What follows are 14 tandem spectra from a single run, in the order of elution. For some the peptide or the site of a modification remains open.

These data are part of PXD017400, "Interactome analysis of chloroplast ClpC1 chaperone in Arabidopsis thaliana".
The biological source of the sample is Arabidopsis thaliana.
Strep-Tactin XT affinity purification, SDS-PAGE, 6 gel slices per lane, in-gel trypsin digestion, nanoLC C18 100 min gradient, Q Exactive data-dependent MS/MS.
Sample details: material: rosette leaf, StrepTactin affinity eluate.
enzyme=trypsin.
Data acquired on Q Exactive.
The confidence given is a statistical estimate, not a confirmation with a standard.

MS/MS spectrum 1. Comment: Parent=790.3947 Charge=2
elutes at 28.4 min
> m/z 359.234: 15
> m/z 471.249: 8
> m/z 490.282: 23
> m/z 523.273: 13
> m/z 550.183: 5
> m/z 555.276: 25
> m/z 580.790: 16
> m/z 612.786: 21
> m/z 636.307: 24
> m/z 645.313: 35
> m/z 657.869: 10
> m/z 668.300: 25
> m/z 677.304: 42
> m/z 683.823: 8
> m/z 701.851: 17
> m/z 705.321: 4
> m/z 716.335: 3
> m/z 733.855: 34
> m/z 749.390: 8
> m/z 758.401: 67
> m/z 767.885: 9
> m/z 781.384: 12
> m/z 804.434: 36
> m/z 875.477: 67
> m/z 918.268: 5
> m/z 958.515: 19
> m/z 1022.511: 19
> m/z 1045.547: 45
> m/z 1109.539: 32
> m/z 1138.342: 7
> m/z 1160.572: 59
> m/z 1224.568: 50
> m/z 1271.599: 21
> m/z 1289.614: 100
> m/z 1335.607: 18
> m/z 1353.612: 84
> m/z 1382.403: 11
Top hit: LLEDSM(ox)AEK(cam)MLAR (0.50); alternatively LLEDSM(ox)AE(cam)KMLAR (0.20); alternatively another sequence or form (0.30)
These differ only in where the modification sits.
Explained peaks under the best match:
| m/z | ion |
|---|---|
| 359.234 | y3 |
| 490.282 | y4 |
| 804.434 | y6 |
| 875.477 | y7 |
| 1022.511 | y8 |
| 1109.539 | y9 |
| 555.276 | y9²⁺ |
| 1224.568 | y10 |
| 612.786 | y10²⁺ |
| 1353.612 | y11 |
| 677.304 | y11²⁺ |
| 733.855 | y12²⁺ |
| 471.249 | b4 |
| 705.321 | b6 |
| 958.515 | y8-CH4SO |
| 1045.547 | y9-CH4SO |
| 523.273 | y9-CH4SO²⁺ |
| 1160.572 | y10-CH4SO |
| 580.790 | y10-CH4SO²⁺ |
| 1289.614 | y11-CH4SO |
| 1335.607 | y11-H2O |
| 645.313 | y11-CH4SO²⁺ |
| 668.300 | y11-H2O²⁺ |
| 701.851 | y12-CH4SO²⁺ |
| 781.384 | precursor-H2O²⁺ |

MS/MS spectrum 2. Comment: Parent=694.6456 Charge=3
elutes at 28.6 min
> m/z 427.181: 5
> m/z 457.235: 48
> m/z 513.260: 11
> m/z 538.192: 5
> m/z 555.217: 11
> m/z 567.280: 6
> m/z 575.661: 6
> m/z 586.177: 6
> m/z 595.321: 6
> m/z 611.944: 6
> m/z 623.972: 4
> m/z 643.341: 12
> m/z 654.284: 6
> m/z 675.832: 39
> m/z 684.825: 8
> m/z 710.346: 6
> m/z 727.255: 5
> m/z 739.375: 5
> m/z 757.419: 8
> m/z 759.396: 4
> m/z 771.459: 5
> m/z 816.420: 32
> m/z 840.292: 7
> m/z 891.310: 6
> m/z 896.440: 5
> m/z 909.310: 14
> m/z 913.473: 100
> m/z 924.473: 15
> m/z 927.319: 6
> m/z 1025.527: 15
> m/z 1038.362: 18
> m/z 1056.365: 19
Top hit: EAASVEDNSELPGGNNDVLK plus an aluminium ion in place of three protons (+23.958 Da), site not determined (0.40); alternatively another sequence or form (0.60)
Explained peaks:
| m/z | ion |
|---|---|
| 759.396 | y7 |
| 816.420 | y8 |
| 913.473 | y9 |
| 457.235 | y9²⁺ |
| 840.292 | b8 |
| 927.319 | b9 |
| 1056.365 | b10 |
| 896.440 | y9-NH3 |
| 909.310 | b9-H2O |
| 1038.362 | b10-H2O |
| 555.217 | PGGNND internal |

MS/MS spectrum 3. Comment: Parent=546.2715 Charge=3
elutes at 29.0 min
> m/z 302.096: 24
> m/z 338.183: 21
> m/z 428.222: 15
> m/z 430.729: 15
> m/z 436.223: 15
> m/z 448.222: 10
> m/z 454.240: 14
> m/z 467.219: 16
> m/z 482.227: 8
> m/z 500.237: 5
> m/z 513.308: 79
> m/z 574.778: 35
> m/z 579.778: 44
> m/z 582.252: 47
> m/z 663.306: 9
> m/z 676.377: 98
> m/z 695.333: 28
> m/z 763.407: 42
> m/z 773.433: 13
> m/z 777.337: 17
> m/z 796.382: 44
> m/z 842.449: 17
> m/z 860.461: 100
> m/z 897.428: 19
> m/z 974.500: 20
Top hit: VVDEGYNPSYGARPL (0.90)
PTMs: none
Formula: C73H109N19O24
Monoisotopic mass: 1635.7893 Da
Mass error: +2.1 ppm
Residues the ladder does not order: V1-G5, G11-L15
Explained peaks:
| m/z | ion |
|---|---|
| 513.308 | y5 |
| 676.377 | y6 |
| 763.407 | y7 |
| 860.461 | y8 |
| 430.729 | y8²⁺ |
| 974.500 | y9 |
| 500.237 | b5 |
| 777.337 | b7 |
| 842.449 | y8-H2O |
| 482.227 | b5-H2O |
| 302.096 | DEG internal |

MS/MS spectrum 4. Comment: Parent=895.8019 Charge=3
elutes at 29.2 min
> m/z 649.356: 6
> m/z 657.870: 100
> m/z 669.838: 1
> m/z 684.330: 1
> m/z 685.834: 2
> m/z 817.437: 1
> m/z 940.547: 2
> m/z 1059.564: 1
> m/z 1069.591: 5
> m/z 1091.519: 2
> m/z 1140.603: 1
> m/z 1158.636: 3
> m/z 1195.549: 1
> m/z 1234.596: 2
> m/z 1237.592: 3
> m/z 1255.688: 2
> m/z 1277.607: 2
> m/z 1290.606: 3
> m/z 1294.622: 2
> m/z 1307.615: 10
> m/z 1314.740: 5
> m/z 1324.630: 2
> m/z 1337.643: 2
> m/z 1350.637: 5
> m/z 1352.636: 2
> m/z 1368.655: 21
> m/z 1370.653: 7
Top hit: not identified

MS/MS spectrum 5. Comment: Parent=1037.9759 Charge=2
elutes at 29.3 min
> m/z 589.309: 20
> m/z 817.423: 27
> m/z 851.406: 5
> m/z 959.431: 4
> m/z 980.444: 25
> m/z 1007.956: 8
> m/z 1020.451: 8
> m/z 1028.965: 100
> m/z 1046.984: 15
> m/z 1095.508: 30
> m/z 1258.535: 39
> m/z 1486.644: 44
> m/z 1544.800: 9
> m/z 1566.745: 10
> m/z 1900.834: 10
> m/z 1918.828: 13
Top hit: none found

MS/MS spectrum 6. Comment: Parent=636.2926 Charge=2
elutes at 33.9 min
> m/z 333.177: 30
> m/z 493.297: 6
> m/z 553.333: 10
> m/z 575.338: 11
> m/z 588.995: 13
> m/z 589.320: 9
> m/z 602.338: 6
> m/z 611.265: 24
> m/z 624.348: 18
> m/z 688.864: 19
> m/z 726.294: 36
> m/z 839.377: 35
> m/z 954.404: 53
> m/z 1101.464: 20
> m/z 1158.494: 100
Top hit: IGFDLDYDE(cam)K (0.55); alternatively IGFDLDYDEK(cam) (0.15); alternatively another sequence or form (0.30)
These differ only in where the modification sits.
Explained peaks under the best match:
| m/z | ion |
|---|---|
| 333.177 | y2 |
| 611.265 | y4 |
| 726.294 | y5 |
| 839.377 | y6 |
| 954.404 | y7 |
| 1101.464 | y8 |
| 1158.494 | y9 |

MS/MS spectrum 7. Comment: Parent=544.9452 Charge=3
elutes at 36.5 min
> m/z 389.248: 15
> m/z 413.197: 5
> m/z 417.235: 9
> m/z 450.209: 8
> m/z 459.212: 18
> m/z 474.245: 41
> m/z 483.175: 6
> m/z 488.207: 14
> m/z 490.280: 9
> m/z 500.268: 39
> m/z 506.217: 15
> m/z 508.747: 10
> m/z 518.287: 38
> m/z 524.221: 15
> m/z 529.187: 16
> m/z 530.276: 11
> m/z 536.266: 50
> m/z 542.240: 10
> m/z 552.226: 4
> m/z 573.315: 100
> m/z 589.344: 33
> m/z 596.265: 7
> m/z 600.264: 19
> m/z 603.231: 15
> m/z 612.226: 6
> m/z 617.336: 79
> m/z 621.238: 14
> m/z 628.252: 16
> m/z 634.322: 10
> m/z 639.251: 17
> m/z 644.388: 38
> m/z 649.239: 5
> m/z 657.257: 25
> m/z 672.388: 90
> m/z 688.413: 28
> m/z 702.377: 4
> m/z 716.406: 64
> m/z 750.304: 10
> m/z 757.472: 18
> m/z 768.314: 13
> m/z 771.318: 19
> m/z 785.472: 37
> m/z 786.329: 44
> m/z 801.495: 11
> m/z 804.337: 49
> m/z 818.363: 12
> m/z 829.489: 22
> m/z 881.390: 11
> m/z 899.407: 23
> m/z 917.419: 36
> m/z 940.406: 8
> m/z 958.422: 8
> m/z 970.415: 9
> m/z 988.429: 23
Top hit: RPYTVVLFDEIEK with an aluminium ion in place of three protons (+23.958 Da) (unlocalised) (0.90)
Explained peaks:
| m/z | ion |
|---|---|
| 413.197 | y3 |
| 542.240 | y4 |
| 657.257 | y5 |
| 804.337 | y6 |
| 917.419 | y7 |
| 459.212 | y7²⁺ |
| 508.747 | y8²⁺ |
| 617.336 | b5 |
| 716.406 | b6 |
| 829.489 | b7 |
| 524.221 | y4-H2O |
| 639.251 | y5-H2O |
| 786.329 | y6-H2O |
| 899.407 | y7-H2O |
| 450.209 | y7-H2O²⁺ |
| 500.268 | b4-H2O |
| 589.344 | a5 |
| 688.413 | a6 |
| 801.495 | a7 |

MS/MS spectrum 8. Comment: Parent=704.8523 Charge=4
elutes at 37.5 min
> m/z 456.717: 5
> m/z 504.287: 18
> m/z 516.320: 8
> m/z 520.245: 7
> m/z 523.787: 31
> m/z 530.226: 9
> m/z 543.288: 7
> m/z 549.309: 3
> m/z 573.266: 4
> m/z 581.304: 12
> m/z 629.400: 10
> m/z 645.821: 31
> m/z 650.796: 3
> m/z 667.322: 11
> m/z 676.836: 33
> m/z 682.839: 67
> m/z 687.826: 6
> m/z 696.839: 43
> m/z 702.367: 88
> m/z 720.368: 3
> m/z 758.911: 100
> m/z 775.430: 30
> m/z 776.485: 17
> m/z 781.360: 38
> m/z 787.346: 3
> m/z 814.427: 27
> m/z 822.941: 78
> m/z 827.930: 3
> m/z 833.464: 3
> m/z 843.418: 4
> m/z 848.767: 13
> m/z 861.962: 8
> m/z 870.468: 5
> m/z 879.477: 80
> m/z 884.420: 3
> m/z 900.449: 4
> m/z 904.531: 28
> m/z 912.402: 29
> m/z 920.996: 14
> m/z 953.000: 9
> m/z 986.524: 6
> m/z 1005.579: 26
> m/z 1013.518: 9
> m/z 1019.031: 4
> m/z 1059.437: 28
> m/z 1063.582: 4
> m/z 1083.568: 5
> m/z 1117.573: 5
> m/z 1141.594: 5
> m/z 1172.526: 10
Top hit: AHPDVFNMM(ox)LQILEDGRLTDSK(cam)GR (0.70); alternatively another sequence or form (0.30)
Explained peaks:
| m/z | ion |
|---|---|
| 504.287 | y4 |
| 720.368 | y6 |
| 523.787 | y9²⁺ |
| 581.304 | y10²⁺ |
| 645.821 | y11²⁺ |
| 702.367 | y12²⁺ |
| 758.911 | y13²⁺ |
| 822.941 | y14²⁺ |
| 879.477 | y15²⁺ |
| 953.000 | y16²⁺ |
| 520.245 | b5 |
| 667.322 | b6 |
| 781.360 | b7 |
| 912.402 | b8 |
| 1059.437 | b9 |
| 530.226 | b9²⁺ |
| 1172.526 | b10 |
| 650.796 | b11²⁺ |
| 814.427 | y14-NH3²⁺ |
| 870.468 | y15-H2O²⁺ |
| 920.996 | y16-CH4SO²⁺ |
| 573.266 | PDVFN internal |

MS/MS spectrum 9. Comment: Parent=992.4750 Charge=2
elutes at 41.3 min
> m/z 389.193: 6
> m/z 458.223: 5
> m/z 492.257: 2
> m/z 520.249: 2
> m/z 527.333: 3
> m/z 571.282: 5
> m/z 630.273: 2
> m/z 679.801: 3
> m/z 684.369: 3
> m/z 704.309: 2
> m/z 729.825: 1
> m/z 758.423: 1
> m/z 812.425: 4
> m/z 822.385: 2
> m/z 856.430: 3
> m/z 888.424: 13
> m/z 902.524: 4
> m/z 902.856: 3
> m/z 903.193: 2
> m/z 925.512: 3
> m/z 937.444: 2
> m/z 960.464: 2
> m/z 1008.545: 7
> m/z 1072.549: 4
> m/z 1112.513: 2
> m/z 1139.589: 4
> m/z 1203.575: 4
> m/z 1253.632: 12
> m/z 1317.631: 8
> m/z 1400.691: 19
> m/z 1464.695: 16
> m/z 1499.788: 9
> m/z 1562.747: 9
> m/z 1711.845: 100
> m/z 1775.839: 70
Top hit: AHPDVFNMM(ox)LQILED(-h2o)GR (0.55); alternatively AHPDVFNMM(ox)LQILE(-h2o)DGR (0.35); alternatively another sequence or form (0.10)
These differ only in where the modification sits.
Explained peaks under the best match:
| m/z | ion |
|---|---|
| 571.282 | y5 |
| 684.369 | y6 |
| 812.425 | y7 |
| 925.512 | y8 |
| 1072.549 | y9 |
| 1203.575 | y10 |
| 1317.631 | y11 |
| 1464.695 | y12 |
| 1775.839 | y15 |
| 888.424 | y15²⁺ |
| 520.249 | b5 |
| 1008.545 | y9-CH4SO |
| 1139.589 | y10-CH4SO |
| 1253.632 | y11-CH4SO |
| 1400.691 | y12-CH4SO |
| 1711.845 | y15-CH4SO |
| 856.430 | y15-CH4SO²⁺ |
| 492.257 | a5 |
| 704.309 | PDVFNM internal |

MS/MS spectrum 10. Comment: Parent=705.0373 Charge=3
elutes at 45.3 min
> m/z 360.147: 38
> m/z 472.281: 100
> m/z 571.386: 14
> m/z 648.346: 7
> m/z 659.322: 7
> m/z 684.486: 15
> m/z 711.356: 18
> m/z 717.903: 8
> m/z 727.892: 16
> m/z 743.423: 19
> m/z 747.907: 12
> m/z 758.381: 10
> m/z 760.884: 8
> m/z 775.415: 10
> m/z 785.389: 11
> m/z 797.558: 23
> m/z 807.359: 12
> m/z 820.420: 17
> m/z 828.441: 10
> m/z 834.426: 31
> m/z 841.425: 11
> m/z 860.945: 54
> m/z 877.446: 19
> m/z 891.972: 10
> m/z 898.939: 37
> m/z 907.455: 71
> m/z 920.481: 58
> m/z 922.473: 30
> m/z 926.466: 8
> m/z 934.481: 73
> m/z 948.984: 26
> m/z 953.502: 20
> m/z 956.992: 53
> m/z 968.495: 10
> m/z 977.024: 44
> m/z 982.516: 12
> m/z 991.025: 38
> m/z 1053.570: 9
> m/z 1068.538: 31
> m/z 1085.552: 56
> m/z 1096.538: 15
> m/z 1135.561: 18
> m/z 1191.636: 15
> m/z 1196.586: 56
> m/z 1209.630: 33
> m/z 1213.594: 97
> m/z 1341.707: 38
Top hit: SLVTEELKQYFRPEFLN (0.99)
PTMs: none
Formula: C98H149N23O29
Monoisotopic mass: 2112.0892 Da
Mass error: +0.4 ppm
Residues the ladder does not order: S1-L2, T4-E6, P13-E14
Explained peaks:
| m/z | ion |
|---|---|
| 775.415 | y6 |
| 922.473 | y7 |
| 1085.552 | y8 |
| 1213.594 | y9 |
| 1341.707 | y10 |
| 727.892 | y11²⁺ |
| 907.455 | y14²⁺ |
| 956.992 | y15²⁺ |
| 659.322 | b6 |
| 1191.636 | b10 |
| 747.907 | b12²⁺ |
| 860.945 | b14²⁺ |
| 934.481 | b15²⁺ |
| 991.025 | b16²⁺ |
| 758.381 | y6-NH3 |
| 1196.586 | y9-NH3 |
| 898.939 | y14-NH3²⁺ |
| 982.516 | b16-NH3²⁺ |

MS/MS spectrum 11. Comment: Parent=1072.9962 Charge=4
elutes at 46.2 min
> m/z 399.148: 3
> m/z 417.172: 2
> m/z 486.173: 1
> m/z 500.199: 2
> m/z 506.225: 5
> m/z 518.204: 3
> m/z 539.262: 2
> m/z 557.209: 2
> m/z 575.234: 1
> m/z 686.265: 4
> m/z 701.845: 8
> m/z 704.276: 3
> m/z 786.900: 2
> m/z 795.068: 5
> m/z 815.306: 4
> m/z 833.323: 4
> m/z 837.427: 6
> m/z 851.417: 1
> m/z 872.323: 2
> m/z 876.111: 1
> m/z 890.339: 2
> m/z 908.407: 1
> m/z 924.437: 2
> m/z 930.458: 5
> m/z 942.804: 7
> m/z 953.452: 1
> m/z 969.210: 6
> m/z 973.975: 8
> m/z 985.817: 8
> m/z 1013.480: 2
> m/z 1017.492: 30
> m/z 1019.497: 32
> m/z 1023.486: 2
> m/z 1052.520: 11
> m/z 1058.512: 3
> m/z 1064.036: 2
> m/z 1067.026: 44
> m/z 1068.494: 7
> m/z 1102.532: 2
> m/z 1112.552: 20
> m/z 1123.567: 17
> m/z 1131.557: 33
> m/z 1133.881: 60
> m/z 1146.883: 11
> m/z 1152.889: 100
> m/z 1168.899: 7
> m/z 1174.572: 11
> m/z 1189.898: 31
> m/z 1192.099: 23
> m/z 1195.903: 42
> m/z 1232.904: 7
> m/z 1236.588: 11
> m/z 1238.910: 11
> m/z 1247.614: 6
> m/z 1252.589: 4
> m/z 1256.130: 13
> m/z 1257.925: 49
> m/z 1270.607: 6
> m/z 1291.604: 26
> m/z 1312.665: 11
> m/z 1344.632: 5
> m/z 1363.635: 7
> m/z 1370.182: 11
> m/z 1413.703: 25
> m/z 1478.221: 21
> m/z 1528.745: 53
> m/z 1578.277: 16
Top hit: unknown

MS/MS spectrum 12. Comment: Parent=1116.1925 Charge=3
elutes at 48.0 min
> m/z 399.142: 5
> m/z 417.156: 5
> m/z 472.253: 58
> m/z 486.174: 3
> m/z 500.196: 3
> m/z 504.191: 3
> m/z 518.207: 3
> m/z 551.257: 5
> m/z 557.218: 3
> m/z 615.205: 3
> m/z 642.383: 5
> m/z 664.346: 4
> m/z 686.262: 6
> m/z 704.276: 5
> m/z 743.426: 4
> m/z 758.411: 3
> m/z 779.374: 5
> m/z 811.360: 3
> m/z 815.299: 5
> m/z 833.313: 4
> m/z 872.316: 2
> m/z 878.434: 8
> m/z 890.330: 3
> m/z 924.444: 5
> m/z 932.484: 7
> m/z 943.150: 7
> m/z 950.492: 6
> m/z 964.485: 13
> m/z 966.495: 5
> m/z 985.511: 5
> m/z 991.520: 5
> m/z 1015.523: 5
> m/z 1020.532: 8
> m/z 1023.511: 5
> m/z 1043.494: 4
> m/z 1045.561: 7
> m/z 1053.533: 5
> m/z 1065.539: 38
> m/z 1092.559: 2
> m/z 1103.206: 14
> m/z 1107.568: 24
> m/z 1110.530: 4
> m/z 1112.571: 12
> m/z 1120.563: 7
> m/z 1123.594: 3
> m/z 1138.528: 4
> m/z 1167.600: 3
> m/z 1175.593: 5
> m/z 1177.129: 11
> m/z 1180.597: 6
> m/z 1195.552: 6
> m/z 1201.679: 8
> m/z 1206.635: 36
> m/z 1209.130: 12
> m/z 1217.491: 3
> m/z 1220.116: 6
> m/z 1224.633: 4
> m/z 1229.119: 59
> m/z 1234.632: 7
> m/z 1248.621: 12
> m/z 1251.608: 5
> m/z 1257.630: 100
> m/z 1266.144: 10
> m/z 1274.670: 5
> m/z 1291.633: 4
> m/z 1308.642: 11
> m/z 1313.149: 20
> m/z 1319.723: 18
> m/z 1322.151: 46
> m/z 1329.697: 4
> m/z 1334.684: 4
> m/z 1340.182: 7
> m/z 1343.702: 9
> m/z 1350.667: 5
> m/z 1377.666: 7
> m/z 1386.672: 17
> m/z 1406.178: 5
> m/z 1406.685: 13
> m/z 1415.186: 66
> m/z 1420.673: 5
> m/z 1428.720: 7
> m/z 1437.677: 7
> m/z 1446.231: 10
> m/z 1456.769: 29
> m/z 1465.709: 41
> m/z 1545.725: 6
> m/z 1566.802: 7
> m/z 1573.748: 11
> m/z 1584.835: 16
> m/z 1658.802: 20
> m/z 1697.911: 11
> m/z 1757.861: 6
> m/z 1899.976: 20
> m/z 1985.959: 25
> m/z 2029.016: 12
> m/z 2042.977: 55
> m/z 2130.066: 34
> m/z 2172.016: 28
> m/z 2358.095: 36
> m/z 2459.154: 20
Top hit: AESETGEEGPMVTESDIQHIVSSW(kyn)TGIPVEK (0.85); alternatively another sequence or form (0.15)
PTMs: oxidation to kynurenine on W24
Formula: C142H224N36O55S
Monoisotopic mass: 3345.5558 Da
Mass error: -0.1 ppm
Residues the ladder does not order: A1-E2, S3-E4, M11-V12, S15-D16, S23-W24, G26-K31
Explained peaks:
| m/z | ion |
|---|---|
| 642.383 | y6 |
| 743.426 | y7 |
| 1020.532 | y9 |
| 1107.568 | y10 |
| 1206.635 | y11 |
| 1319.723 | y12 |
| 1456.769 | y13 |
| 1584.835 | y14 |
| 1697.911 | y15 |
| 1899.976 | y17 |
| 950.492 | y17²⁺ |
| 2029.016 | y18 |
| 2130.066 | y19 |
| 1065.539 | y19²⁺ |
| 1180.597 | y21²⁺ |
| 1229.119 | y22²⁺ |
| 1257.630 | y23²⁺ |
| 1322.151 | y24²⁺ |
| 1386.672 | y25²⁺ |
| 1415.186 | y26²⁺ |
| 1465.709 | y27²⁺ |
| 1573.748 | y29²⁺ |
| 417.156 | b4 |
| 518.207 | b5 |
| 704.276 | b7 |
| 833.313 | b8 |
| 890.330 | b9 |
| 1217.491 | b12 |
| 1220.116 | y22-H2O²⁺ |
| 1248.621 | y23-H2O²⁺ |
| 1313.149 | y24-H2O²⁺ |
| 1377.666 | y25-H2O²⁺ |
| 1406.178 | y26-H2O²⁺ |
| 1406.685 | y26-NH3²⁺ |
| 500.196 | b5-H2O |
| 557.218 | b6-H2O |
| 686.262 | b7-H2O |
| 815.299 | b8-H2O |
| 872.316 | b9-H2O |
| 1110.530 | precursor-NH3³⁺ |

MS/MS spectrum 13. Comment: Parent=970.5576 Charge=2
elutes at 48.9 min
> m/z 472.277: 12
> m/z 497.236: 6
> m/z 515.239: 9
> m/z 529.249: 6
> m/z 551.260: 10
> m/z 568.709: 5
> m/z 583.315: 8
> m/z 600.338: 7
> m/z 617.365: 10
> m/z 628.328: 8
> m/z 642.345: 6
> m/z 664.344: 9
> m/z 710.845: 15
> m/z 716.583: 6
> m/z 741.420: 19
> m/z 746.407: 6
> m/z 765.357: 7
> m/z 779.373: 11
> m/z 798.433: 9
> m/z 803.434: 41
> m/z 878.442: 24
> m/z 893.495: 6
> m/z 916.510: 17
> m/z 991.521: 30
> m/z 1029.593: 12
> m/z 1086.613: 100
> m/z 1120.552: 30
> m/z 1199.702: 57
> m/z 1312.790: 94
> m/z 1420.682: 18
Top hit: VGTEQILLGLIGEGTGIAAK (0.90)
PTMs: none
Formula: C86H150N22O28
Monoisotopic mass: 1939.0990 Da
Mass error: +0.9 ppm
Residues the ladder does not order: V1-Q5, G14-K20
Explained peaks:
| m/z | ion |
|---|---|
| 617.365 | y7 |
| 746.407 | y8 |
| 803.434 | y9 |
| 916.510 | y10 |
| 1029.593 | y11 |
| 1086.613 | y12 |
| 1199.702 | y13 |
| 1312.790 | y14 |
| 515.239 | b5 |
| 628.328 | b6 |
| 741.420 | b7 |
| 600.338 | y7-NH3 |
| 497.236 | b5-H2O |
| 893.495 | b9-H2O |

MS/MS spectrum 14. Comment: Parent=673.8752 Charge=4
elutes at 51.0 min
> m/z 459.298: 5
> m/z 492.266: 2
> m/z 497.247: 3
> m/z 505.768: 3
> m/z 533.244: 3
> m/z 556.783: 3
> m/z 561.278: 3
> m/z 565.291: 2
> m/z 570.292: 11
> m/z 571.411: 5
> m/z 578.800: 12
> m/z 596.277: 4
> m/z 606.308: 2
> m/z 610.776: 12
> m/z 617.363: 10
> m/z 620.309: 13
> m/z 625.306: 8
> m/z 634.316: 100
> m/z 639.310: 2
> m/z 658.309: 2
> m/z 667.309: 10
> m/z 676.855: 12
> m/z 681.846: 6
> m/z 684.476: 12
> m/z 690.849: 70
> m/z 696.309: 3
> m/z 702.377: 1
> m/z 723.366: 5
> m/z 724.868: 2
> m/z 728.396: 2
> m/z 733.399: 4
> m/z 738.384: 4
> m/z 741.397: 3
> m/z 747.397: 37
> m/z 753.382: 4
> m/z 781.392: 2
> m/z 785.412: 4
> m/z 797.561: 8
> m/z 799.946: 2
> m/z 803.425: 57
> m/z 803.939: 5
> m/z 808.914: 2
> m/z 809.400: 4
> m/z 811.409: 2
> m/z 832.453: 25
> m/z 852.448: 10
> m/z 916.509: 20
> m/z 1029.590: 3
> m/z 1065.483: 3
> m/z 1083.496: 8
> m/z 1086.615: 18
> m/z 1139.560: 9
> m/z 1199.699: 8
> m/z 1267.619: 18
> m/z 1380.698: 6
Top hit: (fo)-RLGHNFVGTEQILLGLIGEGTGIAAK (0.65); alternatively another sequence or form (0.35)
Explained peaks:
| m/z | ion |
|---|---|
| 459.298 | y5 |
| 617.363 | y7 |
| 803.425 | y9 |
| 916.509 | y10 |
| 1029.590 | y11 |
| 1086.615 | y12 |
| 1199.699 | y13 |
| 492.266 | b4 |
| 606.308 | b5 |
| 753.382 | b6 |
| 852.448 | b7 |
| 505.768 | b9²⁺ |
| 1139.560 | b10 |
| 570.292 | b10²⁺ |
| 1267.619 | b11 |
| 634.316 | b11²⁺ |
| 1380.698 | b12 |
| 690.849 | b12²⁺ |
| 747.397 | b13²⁺ |
| 803.939 | b14²⁺ |
| 832.453 | b15²⁺ |
| 728.396 | y8-H2O |
| 785.412 | y9-H2O |
| 497.247 | b9-NH3²⁺ |
| 561.278 | b10-H2O²⁺ |
| 625.306 | b11-H2O²⁺ |
| 681.846 | b12-H2O²⁺ |
| 738.384 | b13-H2O²⁺ |